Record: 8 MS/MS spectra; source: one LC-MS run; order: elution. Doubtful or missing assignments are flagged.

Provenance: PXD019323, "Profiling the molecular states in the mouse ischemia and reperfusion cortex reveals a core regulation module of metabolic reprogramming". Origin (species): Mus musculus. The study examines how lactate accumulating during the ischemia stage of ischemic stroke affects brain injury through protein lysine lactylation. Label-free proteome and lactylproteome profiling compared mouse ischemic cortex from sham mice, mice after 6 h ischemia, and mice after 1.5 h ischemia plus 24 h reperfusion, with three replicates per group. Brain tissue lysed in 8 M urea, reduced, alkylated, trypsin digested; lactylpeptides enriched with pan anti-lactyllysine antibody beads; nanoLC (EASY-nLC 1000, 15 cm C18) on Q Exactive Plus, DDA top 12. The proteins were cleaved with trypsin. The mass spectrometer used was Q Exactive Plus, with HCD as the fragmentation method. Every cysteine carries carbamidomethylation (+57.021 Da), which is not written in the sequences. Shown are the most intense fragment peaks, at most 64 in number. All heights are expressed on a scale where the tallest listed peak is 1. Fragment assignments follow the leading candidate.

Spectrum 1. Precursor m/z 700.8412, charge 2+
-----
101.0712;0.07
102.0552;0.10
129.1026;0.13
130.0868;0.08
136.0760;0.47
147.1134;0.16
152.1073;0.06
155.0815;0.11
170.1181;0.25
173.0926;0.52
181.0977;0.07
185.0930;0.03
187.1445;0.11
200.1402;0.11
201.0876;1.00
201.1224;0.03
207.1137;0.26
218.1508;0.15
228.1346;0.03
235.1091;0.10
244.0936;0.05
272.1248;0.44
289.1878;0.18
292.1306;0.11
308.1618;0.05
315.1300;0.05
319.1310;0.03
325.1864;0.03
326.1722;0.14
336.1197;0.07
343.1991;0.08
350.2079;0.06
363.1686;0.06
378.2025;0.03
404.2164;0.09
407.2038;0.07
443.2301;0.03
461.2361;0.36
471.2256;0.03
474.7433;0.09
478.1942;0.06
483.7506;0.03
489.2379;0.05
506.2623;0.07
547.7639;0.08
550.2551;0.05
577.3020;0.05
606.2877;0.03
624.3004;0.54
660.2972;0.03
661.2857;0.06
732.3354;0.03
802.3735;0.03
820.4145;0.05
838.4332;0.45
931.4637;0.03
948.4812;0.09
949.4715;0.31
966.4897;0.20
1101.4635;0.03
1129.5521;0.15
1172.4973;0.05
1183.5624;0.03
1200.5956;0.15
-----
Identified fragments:
147.1134 y1 +K
218.1508 y2 +A
289.1878 y3 +A
404.2164 y4 +D
461.2361 y5 +G
624.3004 y6 +Y
838.4332 y7 +K(+86.04)
966.4897 y8 +Q
483.7506 y8(2+)
1129.5521 y9 +Y
1200.5956 y10 +A
201.0876 b2 +AE
272.1248 b3 +A
129.1026 y1-H2O
130.0868 y1-NH3
200.1402 y2-H2O
201.1224 y2-NH3
443.2301 y5-H2O
606.2877 y6-H2O
820.4145 y7-H2O
948.4812 y8-H2O
949.4715 y8-NH3
474.7433 y8-H2O(2+)
1183.5624 y10-NH3
173.0926 a2
207.1137 internal AY-CO
235.1091 internal AY
244.0936 internal GDA
292.1306 internal YQ
315.1300 internal GDAA
336.1197 internal YGD
343.1991 internal QK(+86.04)
350.2079 internal K(+86.04)Y-CO
363.1686 internal AYQ
378.2025 internal K(+86.04)Y
506.2623 internal YQK(+86.04)
550.2551 internal K(+86.04)YGD
577.3020 internal AYQK(+86.04)
101.0712 Imm-Q
102.0552 Imm-E
136.0760 Imm-Y
Best candidate: AEAYQK(+86.04)YGDAAK
Match confidence: 0.90
Competing matches: none in contention
Modified residues: hydroxyisobutyrylation on K6 | Bonds covered: 10 of 11 | Protein's organism: Mus musculus

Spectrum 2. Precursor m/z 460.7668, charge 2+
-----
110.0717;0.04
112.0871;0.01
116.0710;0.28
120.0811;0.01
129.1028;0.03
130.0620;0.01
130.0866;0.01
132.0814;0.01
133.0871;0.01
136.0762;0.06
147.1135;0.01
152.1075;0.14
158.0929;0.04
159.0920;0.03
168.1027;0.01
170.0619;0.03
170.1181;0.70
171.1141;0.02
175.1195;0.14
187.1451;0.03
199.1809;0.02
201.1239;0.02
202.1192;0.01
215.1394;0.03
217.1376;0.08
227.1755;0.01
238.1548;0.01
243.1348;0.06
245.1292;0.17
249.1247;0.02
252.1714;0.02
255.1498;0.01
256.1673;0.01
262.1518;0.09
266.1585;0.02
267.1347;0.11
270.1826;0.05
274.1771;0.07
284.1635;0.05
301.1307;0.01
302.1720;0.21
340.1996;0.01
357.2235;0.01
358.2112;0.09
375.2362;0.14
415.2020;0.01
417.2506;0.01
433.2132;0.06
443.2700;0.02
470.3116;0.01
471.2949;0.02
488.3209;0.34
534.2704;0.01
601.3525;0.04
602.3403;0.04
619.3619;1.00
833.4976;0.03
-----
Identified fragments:
175.1195 y1 +R
262.1518 y2 +S
375.2362 y3 +L
488.3209 y4 +L
619.3619 y5 +M
833.4976 y6 +K(+86.04)
417.2506 y6(2+)
302.1720 b2 +SK(+86.04)
433.2132 b3 +M
158.0929 y1-NH3
357.2235 y3-H2O
358.2112 y3-NH3
470.3116 y4-H2O
471.2949 y4-NH3
601.3525 y5-H2O
602.3403 y5-NH3
284.1635 b2-H2O
415.2020 b3-H2O
274.1771 a2
199.1809 internal LL-CO
201.1239 internal LS
227.1755 internal LL
112.0871 Imm-R-NH3
Best candidate: SK(+86.04)MLLSR
Match confidence: 0.90
Competing matches: none in contention
Modified residues: hydroxyisobutyrylation on K2 | Bonds covered: 6 of 6 | Protein's organism: Mus musculus

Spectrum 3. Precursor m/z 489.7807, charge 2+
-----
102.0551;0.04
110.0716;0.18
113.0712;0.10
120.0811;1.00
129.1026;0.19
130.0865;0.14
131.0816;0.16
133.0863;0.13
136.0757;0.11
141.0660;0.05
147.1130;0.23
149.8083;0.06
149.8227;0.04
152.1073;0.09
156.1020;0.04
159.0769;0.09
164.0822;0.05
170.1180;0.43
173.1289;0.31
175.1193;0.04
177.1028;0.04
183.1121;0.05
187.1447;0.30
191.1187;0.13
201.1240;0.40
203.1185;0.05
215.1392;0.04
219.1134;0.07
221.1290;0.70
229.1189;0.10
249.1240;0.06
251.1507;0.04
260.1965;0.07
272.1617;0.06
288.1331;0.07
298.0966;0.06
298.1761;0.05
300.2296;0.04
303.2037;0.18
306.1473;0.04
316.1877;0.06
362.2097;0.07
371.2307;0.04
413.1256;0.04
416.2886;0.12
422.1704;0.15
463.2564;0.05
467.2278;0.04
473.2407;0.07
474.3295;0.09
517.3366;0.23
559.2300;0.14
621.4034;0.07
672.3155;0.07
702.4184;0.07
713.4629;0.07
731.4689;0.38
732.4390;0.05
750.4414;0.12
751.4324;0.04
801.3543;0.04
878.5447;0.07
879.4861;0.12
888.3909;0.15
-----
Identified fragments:
147.1130 y1 +K
260.1965 y2 +L
474.3295 y3 +K(+86.04)
621.4034 y4 +F
750.4414 y5 +E
879.4861 y6 +E
229.1189 b2 +VE
129.1026 y1-H2O
130.0865 y1-NH3
201.1240 a2
102.0551 Imm-E
120.0811 Imm-F
Best candidate: VEEFK(+86.04)LK
Match confidence: 0.75
Competing matches: none in contention

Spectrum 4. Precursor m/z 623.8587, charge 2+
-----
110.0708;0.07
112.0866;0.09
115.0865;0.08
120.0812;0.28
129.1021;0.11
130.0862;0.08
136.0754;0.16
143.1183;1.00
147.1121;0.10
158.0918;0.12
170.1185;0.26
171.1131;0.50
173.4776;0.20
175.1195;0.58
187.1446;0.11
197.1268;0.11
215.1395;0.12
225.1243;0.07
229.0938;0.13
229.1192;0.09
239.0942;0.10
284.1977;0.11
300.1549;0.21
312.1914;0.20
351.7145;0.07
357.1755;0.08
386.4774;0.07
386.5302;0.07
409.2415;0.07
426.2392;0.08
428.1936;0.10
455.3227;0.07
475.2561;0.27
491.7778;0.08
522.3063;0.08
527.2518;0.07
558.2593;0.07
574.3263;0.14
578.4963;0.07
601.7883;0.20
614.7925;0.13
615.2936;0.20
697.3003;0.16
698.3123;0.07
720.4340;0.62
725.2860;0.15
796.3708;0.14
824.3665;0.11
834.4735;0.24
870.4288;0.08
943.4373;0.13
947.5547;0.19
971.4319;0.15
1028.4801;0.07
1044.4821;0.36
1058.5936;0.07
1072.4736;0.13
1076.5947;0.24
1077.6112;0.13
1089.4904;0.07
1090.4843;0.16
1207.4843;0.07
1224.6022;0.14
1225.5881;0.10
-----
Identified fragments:
147.1121 y1 +K
409.2415 y3 +YV
720.4340 y5 +PK(+86.04)
834.4735 y6 +N
947.5547 y7 +L
1076.5947 y8 +E
171.1131 b2 +AV
300.1549 b3 +E
129.1021 y1-H2O
130.0862 y1-NH3
1058.5936 y8-H2O
143.1183 a2
357.1755 internal ELN
475.2561 internal PK(+86.04)Y
574.3263 internal PK(+86.04)YV
136.0754 Imm-Y
Best candidate: AVELNPK(+86.04)YVK
Match confidence: 0.90
Competing matches: none in contention
Modified residues: hydroxyisobutyrylation on K7 | Bonds covered: 6 of 9

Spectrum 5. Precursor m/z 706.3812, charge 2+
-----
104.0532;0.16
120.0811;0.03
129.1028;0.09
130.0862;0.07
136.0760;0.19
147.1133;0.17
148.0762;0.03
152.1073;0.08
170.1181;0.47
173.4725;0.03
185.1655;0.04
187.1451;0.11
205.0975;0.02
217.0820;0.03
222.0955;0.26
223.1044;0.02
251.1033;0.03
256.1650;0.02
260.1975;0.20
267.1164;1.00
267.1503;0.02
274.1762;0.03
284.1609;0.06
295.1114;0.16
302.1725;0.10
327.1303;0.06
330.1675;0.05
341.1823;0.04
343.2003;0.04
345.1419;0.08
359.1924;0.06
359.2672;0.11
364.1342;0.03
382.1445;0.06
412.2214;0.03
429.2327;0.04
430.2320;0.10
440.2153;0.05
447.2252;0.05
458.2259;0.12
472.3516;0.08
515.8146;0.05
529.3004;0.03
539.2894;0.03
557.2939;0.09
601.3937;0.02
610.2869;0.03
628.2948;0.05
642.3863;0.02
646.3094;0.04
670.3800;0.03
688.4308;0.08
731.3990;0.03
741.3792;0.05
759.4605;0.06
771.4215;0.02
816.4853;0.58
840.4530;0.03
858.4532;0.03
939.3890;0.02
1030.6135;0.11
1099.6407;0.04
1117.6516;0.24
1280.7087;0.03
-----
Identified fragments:
147.1133 y1 +K
260.1975 y2 +L
359.2672 y3 +V
472.3516 y4 +I
601.3937 y5 +E
688.4308 y6 +S
759.4605 y7 +A
816.4853 y8 +G
1030.6135 y9 +K(+86.04)
515.8146 y9(2+)
1117.6516 y10 +S
1280.7087 y11 +Y
295.1114 b2 +MY
382.1445 b3 +S
129.1028 y1-H2O
130.0862 y1-NH3
1099.6407 y10-H2O
364.1342 b3-H2O
267.1164 a2
217.0820 internal SE
251.1033 internal YS
274.1762 internal SK(+86.04)-CO
284.1609 internal SK(+86.04)-H2O
302.1725 internal SK(+86.04)
330.1675 internal SEI
341.1823 internal SK(+86.04)G-H2O
343.2003 internal K(+86.04)GA
345.1419 internal GASE
359.1924 internal SK(+86.04)G
429.2327 internal SEIV
430.2320 internal SK(+86.04)GA
104.0532 Imm-M
136.0760 Imm-Y
Best candidate: MYSK(+86.04)GASEIVLK
Match confidence: 0.90
Competing matches: none in contention
Modified residues: hydroxyisobutyrylation on K4 | Bonds covered: 11 of 11 | Protein's organism: Mus musculus

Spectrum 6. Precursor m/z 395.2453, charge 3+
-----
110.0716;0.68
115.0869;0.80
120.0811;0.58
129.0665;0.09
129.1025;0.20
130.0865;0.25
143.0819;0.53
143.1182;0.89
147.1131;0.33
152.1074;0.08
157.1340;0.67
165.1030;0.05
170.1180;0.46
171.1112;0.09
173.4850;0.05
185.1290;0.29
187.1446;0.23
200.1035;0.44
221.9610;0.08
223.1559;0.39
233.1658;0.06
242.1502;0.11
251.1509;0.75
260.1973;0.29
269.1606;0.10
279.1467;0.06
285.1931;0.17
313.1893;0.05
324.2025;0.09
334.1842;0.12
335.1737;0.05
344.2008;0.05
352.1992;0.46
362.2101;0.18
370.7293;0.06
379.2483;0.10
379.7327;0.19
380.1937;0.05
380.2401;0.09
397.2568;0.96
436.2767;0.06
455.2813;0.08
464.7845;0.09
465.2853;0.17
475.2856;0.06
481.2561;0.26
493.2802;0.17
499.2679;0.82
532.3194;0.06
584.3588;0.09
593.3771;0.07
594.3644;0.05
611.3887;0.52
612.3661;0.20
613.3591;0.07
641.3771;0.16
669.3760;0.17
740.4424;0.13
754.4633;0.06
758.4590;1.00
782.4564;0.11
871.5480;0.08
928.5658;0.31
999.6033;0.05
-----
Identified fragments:
147.1131 y1 +K
260.1973 y2 +L
397.2568 y3 +H
611.3887 y4 +K(+86.04)
758.4590 y5 +F
379.7327 y5(2+)
871.5480 y6 +I
436.2767 y6(2+)
928.5658 y7 +G
464.7845 y7(2+)
999.6033 y8 +A
185.1290 b2 +IA
313.1893 b4 +AG
129.1025 y1-H2O
130.0865 y1-NH3
379.2483 y3-H2O
593.3771 y4-H2O
594.3644 y4-NH3
157.1340 a2
285.1931 a4
115.0869 internal AA-CO
129.0665 internal AG
143.0819 internal AA
200.1035 internal AAG
223.1559 internal HL-CO
242.1502 internal AGI
251.1509 internal HL
324.2025 internal K(+86.04)H-CO
352.1992 internal K(+86.04)H
362.2101 internal FK(+86.04)
465.2853 internal K(+86.04)HL
499.2679 internal FK(+86.04)H
110.0716 Imm-H
120.0811 Imm-F
Best candidate: IAAGIFK(+86.04)HLK
Match confidence: 0.90
Competing matches: none in contention
Modified residues: hydroxyisobutyrylation on K7 | Bonds covered: 8 of 9 | Protein's organism: Mus musculus

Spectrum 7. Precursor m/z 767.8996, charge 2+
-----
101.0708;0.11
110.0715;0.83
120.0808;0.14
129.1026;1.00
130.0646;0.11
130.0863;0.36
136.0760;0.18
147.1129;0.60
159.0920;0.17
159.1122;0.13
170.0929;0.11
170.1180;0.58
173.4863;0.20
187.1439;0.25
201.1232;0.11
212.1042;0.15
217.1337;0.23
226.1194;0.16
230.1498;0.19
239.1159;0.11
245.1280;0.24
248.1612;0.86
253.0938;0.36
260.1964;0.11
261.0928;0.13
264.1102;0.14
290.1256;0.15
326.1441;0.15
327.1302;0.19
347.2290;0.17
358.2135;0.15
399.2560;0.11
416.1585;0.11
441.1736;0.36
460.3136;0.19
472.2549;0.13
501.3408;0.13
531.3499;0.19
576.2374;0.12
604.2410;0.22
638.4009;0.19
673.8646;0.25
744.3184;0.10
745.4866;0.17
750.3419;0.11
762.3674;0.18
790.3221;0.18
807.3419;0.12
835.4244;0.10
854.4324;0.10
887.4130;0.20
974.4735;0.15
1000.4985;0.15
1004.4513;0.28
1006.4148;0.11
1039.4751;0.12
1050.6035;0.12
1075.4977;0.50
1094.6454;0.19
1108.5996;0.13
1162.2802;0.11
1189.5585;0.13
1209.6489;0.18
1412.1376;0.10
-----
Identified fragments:
147.1129 y1 +K
248.1612 y2 +T
347.2290 y3 +V
460.3136 y4 +L
531.3499 y5 +A
745.4866 y6 +K(+86.04)
1094.6454 y8 +YW
1209.6489 y9 +D
673.8646 y10(2+) +H
326.1441 b3 +STH
441.1736 b4 +D
604.2410 b5 +Y
790.3221 b6 +W
1004.4513 b7 +K(+86.04)
1075.4977 b8 +A
129.1026 y1-H2O
130.0863 y1-NH3
230.1498 y2-H2O
201.1232 internal VT
239.1159 internal TH
253.0938 internal HD
416.1585 internal HDY
472.2549 internal WK(+86.04)A
110.0715 Imm-H
136.0760 Imm-Y
159.0920 Imm-W
Best candidate: STHDYWK(+86.04)ALVTK
Match confidence: 0.90
Competing matches: none in contention
Modified residues: hydroxyisobutyrylation on K7 | Bonds covered: 10 of 11 | Protein's organism: Mus musculus

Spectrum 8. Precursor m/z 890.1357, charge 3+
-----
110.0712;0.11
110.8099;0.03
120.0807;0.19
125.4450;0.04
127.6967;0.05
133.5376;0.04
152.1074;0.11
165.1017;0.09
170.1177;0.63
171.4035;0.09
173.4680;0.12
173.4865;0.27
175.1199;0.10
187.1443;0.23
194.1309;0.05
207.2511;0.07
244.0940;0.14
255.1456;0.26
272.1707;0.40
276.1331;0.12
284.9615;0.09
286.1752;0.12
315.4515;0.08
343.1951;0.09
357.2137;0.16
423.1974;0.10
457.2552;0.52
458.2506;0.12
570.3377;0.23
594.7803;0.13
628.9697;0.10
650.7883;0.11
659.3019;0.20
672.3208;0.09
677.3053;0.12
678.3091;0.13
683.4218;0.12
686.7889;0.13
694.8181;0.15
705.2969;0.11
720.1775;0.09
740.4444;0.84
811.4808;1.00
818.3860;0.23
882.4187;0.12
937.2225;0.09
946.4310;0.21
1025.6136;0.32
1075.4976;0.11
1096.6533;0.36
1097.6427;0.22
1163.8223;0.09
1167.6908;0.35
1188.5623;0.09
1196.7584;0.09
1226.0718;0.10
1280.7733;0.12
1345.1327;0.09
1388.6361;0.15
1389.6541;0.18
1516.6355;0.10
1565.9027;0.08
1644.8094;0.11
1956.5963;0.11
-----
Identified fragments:
175.1199 y1 +R
272.1707 y2 +P
457.2552 y4 +GQ
570.3377 y5 +L
683.4218 y6 +L
740.4444 y7 +G
811.4808 y8 +A
1025.6136 y9 +K(+86.04)
1096.6533 y10 +A
1167.6908 y11 +A
1280.7733 y12 +L
276.1331 b2 +FQ
705.2969 b5 +EYH
818.3860 b6 +I
594.7803 b9(2+) +QQN
659.3019 b10(2+) +E
1388.6361 b11 +A
694.8181 b11(2+)
255.1456 y2-NH3
650.7883 b10-NH3(2+)
677.3053 a5
244.0940 internal NE
286.1752 internal AK(+86.04)
357.2137 internal AAK(+86.04)
110.0712 Imm-H
120.0807 Imm-F
Best candidate: FQEYHIQQNEALAAK(+86.04)AGLLGQPR
Match confidence: 0.90
Competing matches: none in contention
Modified residues: hydroxyisobutyrylation on K15 | Bonds covered: 16 of 22 | Protein's organism: Mus musculus